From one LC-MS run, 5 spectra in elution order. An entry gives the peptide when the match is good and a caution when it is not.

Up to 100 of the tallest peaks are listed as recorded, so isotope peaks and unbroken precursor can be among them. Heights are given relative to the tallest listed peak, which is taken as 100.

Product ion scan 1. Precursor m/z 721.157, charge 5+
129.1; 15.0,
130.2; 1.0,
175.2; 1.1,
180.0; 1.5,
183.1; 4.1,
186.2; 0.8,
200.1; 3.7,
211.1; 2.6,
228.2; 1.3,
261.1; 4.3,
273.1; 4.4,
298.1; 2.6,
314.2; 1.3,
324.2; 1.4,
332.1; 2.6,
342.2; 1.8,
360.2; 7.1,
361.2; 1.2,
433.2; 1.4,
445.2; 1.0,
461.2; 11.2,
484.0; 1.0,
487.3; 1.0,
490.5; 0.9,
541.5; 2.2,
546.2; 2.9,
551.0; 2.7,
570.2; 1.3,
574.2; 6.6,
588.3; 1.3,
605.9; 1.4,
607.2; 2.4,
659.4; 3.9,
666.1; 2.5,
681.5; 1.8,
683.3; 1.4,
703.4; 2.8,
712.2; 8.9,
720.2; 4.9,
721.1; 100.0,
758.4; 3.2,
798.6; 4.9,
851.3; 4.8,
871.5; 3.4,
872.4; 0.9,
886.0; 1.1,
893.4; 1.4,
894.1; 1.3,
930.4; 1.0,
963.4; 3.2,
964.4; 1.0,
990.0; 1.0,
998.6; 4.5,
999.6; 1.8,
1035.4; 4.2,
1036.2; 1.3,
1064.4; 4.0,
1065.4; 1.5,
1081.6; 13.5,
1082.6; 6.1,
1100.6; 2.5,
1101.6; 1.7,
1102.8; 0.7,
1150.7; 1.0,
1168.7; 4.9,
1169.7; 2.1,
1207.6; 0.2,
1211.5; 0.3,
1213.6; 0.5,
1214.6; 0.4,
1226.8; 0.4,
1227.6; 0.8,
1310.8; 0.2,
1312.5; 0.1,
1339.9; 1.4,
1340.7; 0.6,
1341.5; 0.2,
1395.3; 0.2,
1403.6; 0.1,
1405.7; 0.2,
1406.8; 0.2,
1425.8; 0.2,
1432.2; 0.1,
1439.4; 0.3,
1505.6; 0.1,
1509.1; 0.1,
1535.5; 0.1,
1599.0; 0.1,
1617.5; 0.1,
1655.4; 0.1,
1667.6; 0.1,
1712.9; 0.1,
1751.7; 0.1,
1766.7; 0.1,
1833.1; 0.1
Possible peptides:
1. AKPLSPEAQPKEEAKPEAEFPDEDEETRLYR at M+2, probability 99%
Formula: C157H243N41O56
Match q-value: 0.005
Source protein: RNA-binding protein 33 (Rbm33, Q9CXK9)
Species: Mus musculus
Explained peaks: y1 = 175.2, y4 = 607.2, y7 2+ = 484.0, y8 = 1081.6, y8 2+ = 541.5, y9 2+ = 605.9, y11 2+ = 712.2, y16 3+ = 666.1, y20 2+ = 1227.6, y22 2+ = 1339.9, y26 3+ = 1035.4, b2 = 200.1, b6 2+ = 298.1, b11 2+ = 574.2, b16 2+ = 851.3, y3-H2O = 433.2, b2-NH3 = 183.1, y8 M+1 = 1082.6

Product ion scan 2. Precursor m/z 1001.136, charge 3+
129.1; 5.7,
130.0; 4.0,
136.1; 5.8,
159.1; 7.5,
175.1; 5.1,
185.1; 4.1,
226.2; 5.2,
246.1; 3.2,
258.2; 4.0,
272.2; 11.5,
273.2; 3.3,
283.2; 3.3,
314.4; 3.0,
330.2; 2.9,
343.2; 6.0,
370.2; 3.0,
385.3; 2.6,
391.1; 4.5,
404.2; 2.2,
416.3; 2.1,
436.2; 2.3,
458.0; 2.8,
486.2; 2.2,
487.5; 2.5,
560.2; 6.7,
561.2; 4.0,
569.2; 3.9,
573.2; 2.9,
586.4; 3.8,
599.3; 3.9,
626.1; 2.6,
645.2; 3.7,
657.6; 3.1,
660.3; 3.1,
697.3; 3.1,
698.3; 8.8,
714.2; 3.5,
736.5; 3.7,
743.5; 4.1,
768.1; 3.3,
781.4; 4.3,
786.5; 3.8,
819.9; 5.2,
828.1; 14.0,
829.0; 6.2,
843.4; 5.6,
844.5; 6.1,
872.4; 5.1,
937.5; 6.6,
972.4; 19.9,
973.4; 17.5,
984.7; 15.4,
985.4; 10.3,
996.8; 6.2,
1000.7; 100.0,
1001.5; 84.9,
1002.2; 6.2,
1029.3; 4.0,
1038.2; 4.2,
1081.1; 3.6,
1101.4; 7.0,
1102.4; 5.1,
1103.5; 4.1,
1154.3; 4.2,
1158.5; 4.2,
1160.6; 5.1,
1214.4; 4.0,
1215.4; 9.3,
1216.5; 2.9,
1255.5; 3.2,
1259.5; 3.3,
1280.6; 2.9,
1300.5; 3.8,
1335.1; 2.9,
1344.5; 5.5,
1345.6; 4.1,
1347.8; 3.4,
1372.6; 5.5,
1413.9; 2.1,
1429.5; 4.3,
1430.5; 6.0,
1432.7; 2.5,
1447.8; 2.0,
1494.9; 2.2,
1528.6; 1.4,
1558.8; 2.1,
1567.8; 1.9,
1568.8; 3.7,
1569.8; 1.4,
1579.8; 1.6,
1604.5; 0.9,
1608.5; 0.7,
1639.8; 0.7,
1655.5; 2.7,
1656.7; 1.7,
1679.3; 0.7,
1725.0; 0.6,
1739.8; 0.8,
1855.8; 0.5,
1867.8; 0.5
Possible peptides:
1. KEEVLVTEDDWPQGSALEEEQNEAPR at M+3, probability 90%
2. KEEVLVTEDDWPQ[+0.9840]GSALEEEQNEAPR at M+2, probability 5%
Deamidation and a 13C precursor both add about 1 Da.
Formula: C127H196N34O50
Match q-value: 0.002
Source protein: Spermatogenesis associated 13 (Spata13, E9Q3I3)
Species: Mus musculus
Explained peaks for the first candidate: y1 = 175.1, y2 = 272.2, y3 = 343.2, y5 = 586.4, y6 = 714.2, y7 = 843.4, y8 = 972.4, y9 = 1101.4, y12 = 1372.6, y15 2+ = 828.1, b2 = 258.2, b4 = 486.2, b5 = 599.3, b6 = 698.3, b10 = 1158.5, b11 = 1344.5, y5-NH3 = 569.2, y6-NH3 = 697.3, b3-NH3 = 370.2, b7-H2O = 781.4, immonium W = 159.1, y9 M+1 = 1102.4, b11 M+1 = 1345.6

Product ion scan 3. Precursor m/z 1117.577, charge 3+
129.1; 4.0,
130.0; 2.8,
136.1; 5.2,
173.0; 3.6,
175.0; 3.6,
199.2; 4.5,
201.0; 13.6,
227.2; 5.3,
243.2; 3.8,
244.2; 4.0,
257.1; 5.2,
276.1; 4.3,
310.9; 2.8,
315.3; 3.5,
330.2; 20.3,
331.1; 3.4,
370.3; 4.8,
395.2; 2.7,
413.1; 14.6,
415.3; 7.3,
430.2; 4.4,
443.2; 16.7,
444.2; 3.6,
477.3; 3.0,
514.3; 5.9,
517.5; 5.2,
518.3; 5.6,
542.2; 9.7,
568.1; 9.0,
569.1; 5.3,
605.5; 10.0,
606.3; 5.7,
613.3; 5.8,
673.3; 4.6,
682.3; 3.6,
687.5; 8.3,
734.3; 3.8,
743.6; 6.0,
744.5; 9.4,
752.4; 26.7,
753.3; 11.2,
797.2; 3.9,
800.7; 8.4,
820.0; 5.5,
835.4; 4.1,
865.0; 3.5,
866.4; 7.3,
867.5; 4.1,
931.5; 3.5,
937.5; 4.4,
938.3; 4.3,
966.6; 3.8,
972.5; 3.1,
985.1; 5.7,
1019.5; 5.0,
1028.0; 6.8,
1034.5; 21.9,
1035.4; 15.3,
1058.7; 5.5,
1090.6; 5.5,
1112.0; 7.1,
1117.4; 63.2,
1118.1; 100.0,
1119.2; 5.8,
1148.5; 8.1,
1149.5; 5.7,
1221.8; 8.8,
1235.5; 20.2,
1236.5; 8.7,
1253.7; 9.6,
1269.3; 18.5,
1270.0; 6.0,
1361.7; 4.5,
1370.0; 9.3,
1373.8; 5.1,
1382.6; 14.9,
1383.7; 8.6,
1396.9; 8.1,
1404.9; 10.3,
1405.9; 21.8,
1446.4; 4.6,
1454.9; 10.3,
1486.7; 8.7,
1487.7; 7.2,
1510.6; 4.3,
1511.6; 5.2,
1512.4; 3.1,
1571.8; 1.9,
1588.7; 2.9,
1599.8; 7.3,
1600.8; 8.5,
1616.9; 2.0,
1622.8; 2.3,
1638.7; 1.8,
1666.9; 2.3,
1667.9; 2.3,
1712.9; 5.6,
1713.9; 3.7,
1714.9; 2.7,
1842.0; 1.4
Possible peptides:
1. AEEIVASNPEK[+42.0470]YLLLQQFSNPANPEIHEK, probability 80%
Explained peaks: y2 = 276.1, y3 = 413.1, y6 = 752.4, y7 = 866.4, y9 = 1034.5, y10 = 1148.5, y11 = 1235.5, y12 = 1382.6, y13 = 1510.6, y14 = 1638.7, y14 2+ = 820.0, y21 2+ = 1269.3, y23 2+ = 1370.0, y25 2+ = 1454.9, y26 2+ = 1511.6, b2 = 201.0, b3 = 330.2, b4 = 443.2, b5 = 542.2, b6 = 613.3, b12 = 1373.8, b12 2+ = 687.5, b13 = 1486.7, b14 = 1599.8, b14 2+ = 800.7, b15 = 1712.9, b17 2+ = 985.1, b18 2+ = 1058.7, y1-H2O = 129.1, y3-H2O = 395.2, b7-H2O = 682.3, a2 = 173.0, a5 = 514.3, a14 = 1571.8, y24 2+ or b25-NH3 2+ = 1404.9, immonium Y = 136.1, b4 M+1 = 444.2, y6 M+1 = 753.3, y7 M+1 = 867.5, y9 M+1 = 1035.4, y10 M+1 = 1149.5, y11 M+1 = 1236.5, y12 M+1 = 1383.7, b13 M+1 = 1487.7, b14 M+1 = 1600.8, b15 M+1 = 1713.9

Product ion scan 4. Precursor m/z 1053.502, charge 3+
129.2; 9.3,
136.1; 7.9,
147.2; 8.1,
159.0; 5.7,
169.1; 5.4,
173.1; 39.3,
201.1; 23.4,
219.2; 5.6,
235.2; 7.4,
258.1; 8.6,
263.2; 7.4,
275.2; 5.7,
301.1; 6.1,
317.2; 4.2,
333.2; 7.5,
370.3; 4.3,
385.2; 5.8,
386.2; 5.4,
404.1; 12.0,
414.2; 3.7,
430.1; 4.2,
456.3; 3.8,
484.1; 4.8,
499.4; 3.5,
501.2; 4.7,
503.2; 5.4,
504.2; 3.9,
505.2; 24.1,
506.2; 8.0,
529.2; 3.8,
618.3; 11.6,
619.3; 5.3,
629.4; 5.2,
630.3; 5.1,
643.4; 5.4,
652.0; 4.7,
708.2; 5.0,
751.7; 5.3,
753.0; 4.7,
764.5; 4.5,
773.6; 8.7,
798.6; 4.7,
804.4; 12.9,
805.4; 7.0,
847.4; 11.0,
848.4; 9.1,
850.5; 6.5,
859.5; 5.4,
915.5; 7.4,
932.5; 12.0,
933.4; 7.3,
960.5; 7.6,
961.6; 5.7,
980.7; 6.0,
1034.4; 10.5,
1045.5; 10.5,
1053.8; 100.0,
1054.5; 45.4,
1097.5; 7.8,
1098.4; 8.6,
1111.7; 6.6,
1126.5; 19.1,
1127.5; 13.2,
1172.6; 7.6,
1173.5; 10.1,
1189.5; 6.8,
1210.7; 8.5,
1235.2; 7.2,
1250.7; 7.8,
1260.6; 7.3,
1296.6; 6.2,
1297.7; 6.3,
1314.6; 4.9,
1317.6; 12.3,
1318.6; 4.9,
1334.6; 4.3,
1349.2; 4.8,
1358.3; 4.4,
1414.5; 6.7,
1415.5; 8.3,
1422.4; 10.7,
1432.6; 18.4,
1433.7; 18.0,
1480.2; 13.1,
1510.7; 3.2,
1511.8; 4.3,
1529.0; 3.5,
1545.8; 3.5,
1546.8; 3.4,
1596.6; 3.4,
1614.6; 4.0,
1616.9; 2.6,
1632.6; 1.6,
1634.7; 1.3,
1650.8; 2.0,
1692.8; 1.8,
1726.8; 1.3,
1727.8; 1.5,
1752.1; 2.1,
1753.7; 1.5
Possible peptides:
1. TVMDQEQQHLSMGQIN[+0.9840]GSQLQWITEQK, probability 95%
Formula: C133H212N38O47S2
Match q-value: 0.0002
Explained peaks: y1 = 147.2, y2 = 275.2, y3 = 404.1, y4 = 505.2, y5 = 618.3, y6 = 804.4, y7 = 932.5, y8 = 1045.5, y9 = 1173.5, y10 = 1260.6, y11 = 1317.6, y12 = 1432.6, y13 = 1545.8, y13 2+ = 773.6, b2 = 201.1, b8 = 960.5, b9 = 1097.5, b11 = 1297.7, b15 = 1726.8, y2-NH3 = 258.1, y13-H2O 2+ = 764.5, a2 = 173.1, y1-H2O or y2-H2O 2+ = 129.2, immonium W = 159.0, y4 M+1 = 506.2, y5 M+1 = 619.3, y6 M+1 = 805.4, y7 M+1 = 933.4, b8 M+1 = 961.6, y12 M+1 = 1433.7, y13 M+1 = 1546.8, b15 M+1 = 1727.8

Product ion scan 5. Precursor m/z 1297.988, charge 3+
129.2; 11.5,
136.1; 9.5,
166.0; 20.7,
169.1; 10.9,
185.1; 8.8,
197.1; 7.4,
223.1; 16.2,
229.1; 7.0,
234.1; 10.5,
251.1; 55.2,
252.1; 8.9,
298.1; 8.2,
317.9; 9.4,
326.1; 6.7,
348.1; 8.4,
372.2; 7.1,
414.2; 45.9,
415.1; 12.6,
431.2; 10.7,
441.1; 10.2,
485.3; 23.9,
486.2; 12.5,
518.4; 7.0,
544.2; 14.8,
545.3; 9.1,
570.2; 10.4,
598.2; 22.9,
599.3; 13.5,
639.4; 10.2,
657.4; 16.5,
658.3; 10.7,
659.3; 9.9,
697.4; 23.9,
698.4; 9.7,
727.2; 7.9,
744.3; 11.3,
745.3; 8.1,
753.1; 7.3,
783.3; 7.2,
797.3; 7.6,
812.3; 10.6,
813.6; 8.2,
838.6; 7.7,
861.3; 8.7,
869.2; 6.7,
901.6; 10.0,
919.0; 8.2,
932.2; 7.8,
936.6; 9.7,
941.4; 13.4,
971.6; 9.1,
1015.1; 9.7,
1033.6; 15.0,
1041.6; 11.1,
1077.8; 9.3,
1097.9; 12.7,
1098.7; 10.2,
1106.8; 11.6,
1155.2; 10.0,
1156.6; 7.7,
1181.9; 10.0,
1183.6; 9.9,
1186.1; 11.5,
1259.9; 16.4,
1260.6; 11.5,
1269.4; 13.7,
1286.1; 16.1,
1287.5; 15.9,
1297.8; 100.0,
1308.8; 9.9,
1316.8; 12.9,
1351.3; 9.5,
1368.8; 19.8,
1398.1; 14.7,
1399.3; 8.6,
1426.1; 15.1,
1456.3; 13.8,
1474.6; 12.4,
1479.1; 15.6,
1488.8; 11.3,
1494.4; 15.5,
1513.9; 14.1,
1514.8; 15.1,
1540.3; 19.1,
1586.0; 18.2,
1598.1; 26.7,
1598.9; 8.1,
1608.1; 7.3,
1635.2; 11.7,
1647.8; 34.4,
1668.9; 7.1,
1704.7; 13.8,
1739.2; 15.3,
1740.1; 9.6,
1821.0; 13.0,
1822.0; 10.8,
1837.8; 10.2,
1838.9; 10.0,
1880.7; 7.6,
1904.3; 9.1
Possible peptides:
1. LHYALVDEVDSILIDEARTPLIISGPAEDSSEMYK at M+2, probability 99%
Formula: C172H273N41O59S
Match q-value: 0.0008
Explained peaks: y3 = 441.1, y4 = 570.2, y5 = 657.4, y6 = 744.3, y10 = 1156.6, y16 2+ = 869.2, y17 = 1837.8, y21 2+ = 1155.2, y26 2+ = 1426.1, y32 2+ = 1739.2, b2 = 251.1, b3 = 414.2, b4 = 485.3, b5 = 598.2, b6 = 697.4, b7 = 812.3, b8 = 941.4, b19 2+ = 1077.8, a2 = 223.1, immonium Y = 136.1, b3 M+1 = 415.1, b6 M+1 = 698.4, y17 M+1 = 1838.9

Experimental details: Cleavage enzyme: trypsin. Acquired on Orbitrap Fusion with HCD. MS2 resolution: low (0.5 m/z tolerance).